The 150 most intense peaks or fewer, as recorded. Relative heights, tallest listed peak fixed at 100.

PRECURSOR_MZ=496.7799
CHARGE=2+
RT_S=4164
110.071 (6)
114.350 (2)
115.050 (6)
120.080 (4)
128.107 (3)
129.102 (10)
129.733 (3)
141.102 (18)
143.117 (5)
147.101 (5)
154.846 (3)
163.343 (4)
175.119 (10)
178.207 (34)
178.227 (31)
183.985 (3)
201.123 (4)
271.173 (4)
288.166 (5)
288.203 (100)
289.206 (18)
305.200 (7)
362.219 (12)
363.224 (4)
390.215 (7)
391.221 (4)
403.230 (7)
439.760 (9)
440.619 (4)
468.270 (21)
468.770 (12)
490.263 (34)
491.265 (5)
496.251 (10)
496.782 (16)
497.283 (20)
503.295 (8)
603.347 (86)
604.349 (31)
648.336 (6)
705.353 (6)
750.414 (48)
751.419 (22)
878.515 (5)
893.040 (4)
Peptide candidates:
1) K[+114.0429]FLSDLR (prob. 0.99)
Mods: a diglycine remnant of ubiquitin on K1 | Elemental formula: C44H73N13O13 | Precursor mass error: +0.2 ppm | Share of listed intensity explained: 65% | Bond coverage: 6 of 6 | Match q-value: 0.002 | Precursor neutral mass: 991.545 Da | Specificity: one end was not made by the enzyme
Peak annotations: 120.080 [immonium F], 175.119 [y1], 201.123 [LS internal], 271.173 [y2-17], 288.203 [y2], 289.206 [y2 13C], 362.219 [a2], 363.224 [a2 13C], 390.215 [b2], 391.221 [b2 13C], 403.230 [y3], 490.263 [y4], 491.265 [y4 13C], 496.782 [precursor^2], 503.295 [b3], 603.347 [y5], 604.349 [y5 13C], 705.353 [b5], 750.414 [y6], 751.419 [y6 13C]

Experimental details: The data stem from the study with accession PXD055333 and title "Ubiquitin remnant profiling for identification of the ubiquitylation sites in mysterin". The origin of the sample is Homo sapiens. The protein sample was treated with trypsin for digestion. Tandem mass spectra were obtained on Orbitrap Fusion Lumos by means of HCD fragmentation.